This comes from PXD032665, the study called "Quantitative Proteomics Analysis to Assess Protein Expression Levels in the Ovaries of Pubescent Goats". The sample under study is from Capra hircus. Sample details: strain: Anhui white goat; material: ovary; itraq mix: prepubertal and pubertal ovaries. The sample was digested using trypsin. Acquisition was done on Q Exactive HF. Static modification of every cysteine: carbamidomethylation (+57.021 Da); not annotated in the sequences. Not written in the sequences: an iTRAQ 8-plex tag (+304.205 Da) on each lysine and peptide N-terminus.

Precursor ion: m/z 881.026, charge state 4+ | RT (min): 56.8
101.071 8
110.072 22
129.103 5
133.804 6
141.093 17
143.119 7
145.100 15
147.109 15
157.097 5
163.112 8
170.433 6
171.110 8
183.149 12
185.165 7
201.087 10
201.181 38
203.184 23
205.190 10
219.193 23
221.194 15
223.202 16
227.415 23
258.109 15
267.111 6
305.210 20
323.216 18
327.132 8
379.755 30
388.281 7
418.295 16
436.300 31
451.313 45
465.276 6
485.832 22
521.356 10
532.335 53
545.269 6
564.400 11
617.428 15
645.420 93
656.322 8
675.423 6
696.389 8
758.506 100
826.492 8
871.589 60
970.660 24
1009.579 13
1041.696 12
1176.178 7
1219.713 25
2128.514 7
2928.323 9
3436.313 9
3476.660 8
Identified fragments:
y1 +K: 451.313
y2 +I: 564.400
y6: 1009.579
y8 +PI: 1219.713
y16^2+: 1176.178
b1 +L: 418.295
b2 +N: 532.335
b3 +I: 645.420
b4 +I: 758.506
b5 +I: 871.589
b6 +V: 970.660
b7 +A: 1041.696
a3: 617.428
internal-AE: 201.087
internal-EQ: 258.109
internal-PITSEQ: 656.322
Imm-Q: 101.071
cleaved tag: 305.210
Best match: LNIIIVAEGAIDTQNKPITSEQIK (0.99)
Formula: C136[13C]21H270N39[15N]3O47
Monoisotopic mass: 3520.0644 Da
Intensity explained: 53%
Bonds covered: 12 of 23
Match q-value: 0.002
Measured neutral mass: 3520.075 Da
Order not fixed by the main ion series: G9-K16, P17-I18, T19-Q22